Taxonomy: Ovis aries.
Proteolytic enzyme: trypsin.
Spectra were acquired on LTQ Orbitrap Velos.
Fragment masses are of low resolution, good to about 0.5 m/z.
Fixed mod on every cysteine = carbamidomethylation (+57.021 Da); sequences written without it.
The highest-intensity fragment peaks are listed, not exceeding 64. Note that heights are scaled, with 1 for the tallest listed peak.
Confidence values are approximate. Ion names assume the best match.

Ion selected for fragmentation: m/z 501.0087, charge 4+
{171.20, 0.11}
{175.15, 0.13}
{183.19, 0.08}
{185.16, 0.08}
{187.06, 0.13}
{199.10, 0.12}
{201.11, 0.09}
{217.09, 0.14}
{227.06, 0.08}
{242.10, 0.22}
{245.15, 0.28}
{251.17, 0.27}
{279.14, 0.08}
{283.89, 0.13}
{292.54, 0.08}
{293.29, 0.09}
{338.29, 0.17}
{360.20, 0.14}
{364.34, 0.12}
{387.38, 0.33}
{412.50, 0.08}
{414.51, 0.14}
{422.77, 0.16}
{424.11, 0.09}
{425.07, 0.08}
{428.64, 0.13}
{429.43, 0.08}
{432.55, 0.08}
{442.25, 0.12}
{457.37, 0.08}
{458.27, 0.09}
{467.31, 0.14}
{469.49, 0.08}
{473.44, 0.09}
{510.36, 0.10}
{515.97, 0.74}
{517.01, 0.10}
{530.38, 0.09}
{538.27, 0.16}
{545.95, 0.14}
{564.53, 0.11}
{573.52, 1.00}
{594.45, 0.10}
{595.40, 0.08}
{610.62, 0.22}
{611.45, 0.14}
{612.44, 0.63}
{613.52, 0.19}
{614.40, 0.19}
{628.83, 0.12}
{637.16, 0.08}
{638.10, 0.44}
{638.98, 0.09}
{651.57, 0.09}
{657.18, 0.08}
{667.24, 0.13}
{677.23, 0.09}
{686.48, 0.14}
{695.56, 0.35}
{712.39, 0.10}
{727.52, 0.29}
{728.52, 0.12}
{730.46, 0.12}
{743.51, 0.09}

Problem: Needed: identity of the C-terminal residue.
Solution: Arginine, R.

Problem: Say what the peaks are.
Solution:
m/z 175.15: y1
m/z 364.34: b7^2
m/z 387.38: y3
m/z 442.25: b4
m/z 515.97: y9^2
m/z 573.52: y10^2
m/z 594.45: b6-H2O
m/z 612.44: b6
m/z 613.52: b6+i
m/z 638.10: y11^2
m/z 695.56: y12^2
m/z 727.52: b7
m/z 728.52: b7+i

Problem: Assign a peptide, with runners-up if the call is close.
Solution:
- LKAEGLDEDGEEEAKLVR	99%

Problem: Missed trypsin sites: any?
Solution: 2, on the C-terminal side of K2 and K15.

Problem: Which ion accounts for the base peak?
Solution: m/z 573.52 corresponds to y10^2, i.e. the last 10 residues (DGEEEAKLVR), charge 2+.

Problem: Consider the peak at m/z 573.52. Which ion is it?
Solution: m/z 573.52 is identified as y10^2, representing the last 10 residues (DGEEEAKLVR), charge 2+.

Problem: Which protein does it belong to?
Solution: Uncharacterized protein (LRPAP1, A0AC11C621), residues 103 to 120; it is shared, with other genes numbering 1.